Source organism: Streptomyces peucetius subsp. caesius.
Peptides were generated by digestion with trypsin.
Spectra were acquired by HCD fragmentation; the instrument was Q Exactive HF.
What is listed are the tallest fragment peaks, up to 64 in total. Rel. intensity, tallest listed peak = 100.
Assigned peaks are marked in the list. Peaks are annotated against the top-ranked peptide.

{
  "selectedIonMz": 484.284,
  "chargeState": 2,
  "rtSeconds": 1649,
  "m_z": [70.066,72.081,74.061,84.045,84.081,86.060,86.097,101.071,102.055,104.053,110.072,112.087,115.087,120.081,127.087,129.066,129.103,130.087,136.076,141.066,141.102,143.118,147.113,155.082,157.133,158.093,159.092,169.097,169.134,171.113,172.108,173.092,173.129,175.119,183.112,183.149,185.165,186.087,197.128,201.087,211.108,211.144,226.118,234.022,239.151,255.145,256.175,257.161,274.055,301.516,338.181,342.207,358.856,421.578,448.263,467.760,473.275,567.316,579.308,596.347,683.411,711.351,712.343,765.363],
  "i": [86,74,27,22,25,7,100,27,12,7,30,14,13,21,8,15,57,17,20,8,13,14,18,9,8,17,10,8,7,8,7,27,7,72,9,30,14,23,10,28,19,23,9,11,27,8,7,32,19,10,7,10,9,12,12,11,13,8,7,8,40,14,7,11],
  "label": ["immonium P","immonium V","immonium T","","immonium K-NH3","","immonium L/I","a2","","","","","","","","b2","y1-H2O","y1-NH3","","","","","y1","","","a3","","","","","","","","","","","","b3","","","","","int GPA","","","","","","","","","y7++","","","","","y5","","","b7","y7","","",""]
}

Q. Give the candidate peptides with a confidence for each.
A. GAGVPITGPAK - 0.99

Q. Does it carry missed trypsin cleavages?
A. No, none.

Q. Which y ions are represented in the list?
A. y1, y5 and y7.